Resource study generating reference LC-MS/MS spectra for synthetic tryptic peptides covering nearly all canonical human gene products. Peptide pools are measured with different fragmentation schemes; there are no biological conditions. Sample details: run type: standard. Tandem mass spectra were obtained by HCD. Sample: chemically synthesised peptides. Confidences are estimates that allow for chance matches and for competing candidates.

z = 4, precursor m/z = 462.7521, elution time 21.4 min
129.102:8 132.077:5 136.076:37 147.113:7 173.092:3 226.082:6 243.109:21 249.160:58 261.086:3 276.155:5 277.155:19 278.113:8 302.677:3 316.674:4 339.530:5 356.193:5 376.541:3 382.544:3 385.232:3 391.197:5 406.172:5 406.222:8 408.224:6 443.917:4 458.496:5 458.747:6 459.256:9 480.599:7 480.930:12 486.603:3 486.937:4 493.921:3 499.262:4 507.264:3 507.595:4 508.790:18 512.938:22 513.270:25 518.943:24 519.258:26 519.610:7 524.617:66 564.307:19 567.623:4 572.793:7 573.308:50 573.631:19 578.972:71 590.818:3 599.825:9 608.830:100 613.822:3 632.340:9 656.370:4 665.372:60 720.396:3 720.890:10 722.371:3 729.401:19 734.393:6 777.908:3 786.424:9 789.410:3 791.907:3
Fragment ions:
147.113: y1
276.155: y2
789.410: y6
459.256: y7(2+)
508.790: y8(2+)
339.530: y8(3+)
573.308: y9(2+)
382.544: y9(3+)
608.830: y10(2+)
406.222: y10(3+)
665.372: y11(2+)
443.917: y11(3+)
729.401: y12(2+)
486.603: y12(3+)
786.424: y13(2+)
524.617: y13(3+)
578.972: y14(3+)
277.155: b2
391.197: b3
519.258: b4
632.340: b5
129.102: y1-H2O
564.307: y9-H2O(2+)
599.825: y10-H2O(2+)
656.370: y11-H2O(2+)
720.396: y12-H2O(2+)
720.890: y12-NH3(2+)
249.160: a2
458.496: parent-NH3(4+)
243.109: internal-NQ
278.113: internal-YN
356.193: internal-NQL
406.172: internal-YNQ
136.076: immonium Y
458.747: parent-NH3(4+) 13C
486.937: y12(3+) 13C
Candidates: {"LYNQLAEVKQQKEEK": "99%"}
Mods: none
Elemental formula: C81H134N22O27
Matched intensity: 78%
Cleavages seen: 11 of 14
Precursor neutral mass: 1846.979 Da